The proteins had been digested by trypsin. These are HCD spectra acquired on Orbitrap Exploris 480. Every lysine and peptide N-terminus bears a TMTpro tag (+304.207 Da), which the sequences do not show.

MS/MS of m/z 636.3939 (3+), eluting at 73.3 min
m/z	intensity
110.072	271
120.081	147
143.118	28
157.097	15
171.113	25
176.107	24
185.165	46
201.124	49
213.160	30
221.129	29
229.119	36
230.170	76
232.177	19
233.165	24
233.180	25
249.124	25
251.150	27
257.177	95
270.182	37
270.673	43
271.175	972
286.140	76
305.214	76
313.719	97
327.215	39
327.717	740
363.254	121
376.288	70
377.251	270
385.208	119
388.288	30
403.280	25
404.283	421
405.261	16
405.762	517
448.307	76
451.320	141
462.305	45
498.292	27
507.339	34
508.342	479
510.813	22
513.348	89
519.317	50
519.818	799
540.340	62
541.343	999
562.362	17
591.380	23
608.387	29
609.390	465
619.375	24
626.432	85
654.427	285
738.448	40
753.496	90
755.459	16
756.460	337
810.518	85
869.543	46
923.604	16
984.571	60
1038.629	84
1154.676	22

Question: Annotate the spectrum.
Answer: 110.07 immonium H | 120.08 immonium F | 143.12 int(GI-CO) | 157.10 int(VG) | 171.11 int(GI) | 185.17 int(LV-CO) | 201.12 int(ID-CO) | 213.16 int(LV) | 221.13 int(FT-CO) | 229.12 int(ID) | 249.12 int(FT) | 251.15 int(HL) | 270.18 int(LVG) | 271.18 b2 2+ | 286.14 int(GID) | 305.21 cleaved tag | 327.72 b3 2+ | 376.29 a1 | 377.25 b4 2+ | 385.21 int(VGID) | 404.28 b1 | 405.76 b5 2+ | 451.32 y1 | 462.31 b6 2+ | 508.34 y2 | 510.81 b7-H2O 2+ | 513.35 a2 | 519.82 b7 2+ | 541.34 b2 | 591.38 y3-H2O | 609.39 y3 | 626.43 a3 | 654.43 b3 | 738.45 y4-H2O | 753.50 b4 | 756.46 y4 | 810.52 b5 | 869.54 y5 | 923.60 b6 | 984.57 y6 | 1038.63 b7 | 1154.68 y8

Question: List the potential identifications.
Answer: VHLVGIDIFTGK
Estimated probability: 0.99
Other contenders: nothing close

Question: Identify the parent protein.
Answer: Eukaryotic translation initiation factor 5A-1 (Eif5a, P63242), residues 56 to 67; it is shared, with other genes numbering 2.

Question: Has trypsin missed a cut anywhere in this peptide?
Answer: The peptide contains none.

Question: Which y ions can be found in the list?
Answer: y1, y2, y3, y4, y5, y6 and y8.